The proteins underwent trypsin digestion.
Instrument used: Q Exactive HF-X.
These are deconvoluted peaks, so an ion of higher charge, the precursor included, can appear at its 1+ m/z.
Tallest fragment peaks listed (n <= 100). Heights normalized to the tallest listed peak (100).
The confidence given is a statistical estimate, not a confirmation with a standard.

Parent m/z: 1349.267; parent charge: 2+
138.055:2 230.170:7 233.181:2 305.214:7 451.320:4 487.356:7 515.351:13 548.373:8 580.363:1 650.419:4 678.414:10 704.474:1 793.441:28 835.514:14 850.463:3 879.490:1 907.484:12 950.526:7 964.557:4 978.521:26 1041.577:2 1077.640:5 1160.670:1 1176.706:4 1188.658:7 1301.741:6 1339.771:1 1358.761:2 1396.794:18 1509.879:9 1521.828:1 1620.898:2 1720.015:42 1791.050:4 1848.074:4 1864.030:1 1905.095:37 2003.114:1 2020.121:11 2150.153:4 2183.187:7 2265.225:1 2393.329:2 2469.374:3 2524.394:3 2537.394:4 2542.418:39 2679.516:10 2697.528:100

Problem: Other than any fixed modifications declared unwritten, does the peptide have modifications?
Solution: Yes, this peptide has a TMTpro tag on the N-terminus and a TMTpro tag on K19.

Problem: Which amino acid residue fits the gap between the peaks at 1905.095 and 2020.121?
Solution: A difference of 115.026 is observed; it matches aspartate (D), residue mass 115.027.

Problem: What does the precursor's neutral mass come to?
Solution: Subtract 1.00728 from the m/z and multiply the result by 2: 2696.519 Da.

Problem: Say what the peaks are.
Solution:
451.320 y1 +K[+304.2071]
548.373 y2 +P
704.474 y3 +R
835.514 y4 +M
964.557 y5 +E
1077.640 y6 +I
1176.706 y7 +V
1339.771 y8 +Y
1396.794 y9 +G
1509.879 y10 +I
1720.015 y12 +PI
1791.050 y13 +A
1848.074 y14 +G
1905.095 y15 +G
2020.121 y16 +D
2183.187 y17 +Y
515.351 b2 +[+304.2071]-PL
678.414 b3 +Y
793.441 b4 +D
850.463 b5 +G
907.484 b6 +G
978.521 b7 +A
1188.658 b9 +PI
1301.741 b10 +I
1358.761 b11 +G
1521.828 b12 +Y
1620.898 b13 +V
2150.153 b17
487.356 a2
650.419 a3
879.490 a6
950.526 a7
1160.670 a9
2697.528 p
305.214 cleaved tag

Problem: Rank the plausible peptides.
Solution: [+304.2071]-PLYDGGAPIIGYVIEMRPK[+304.2071]
ID confidence: 99%

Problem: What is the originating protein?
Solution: Titin (TTN, A0A9F5I8Y1), residues 17813 to 17831.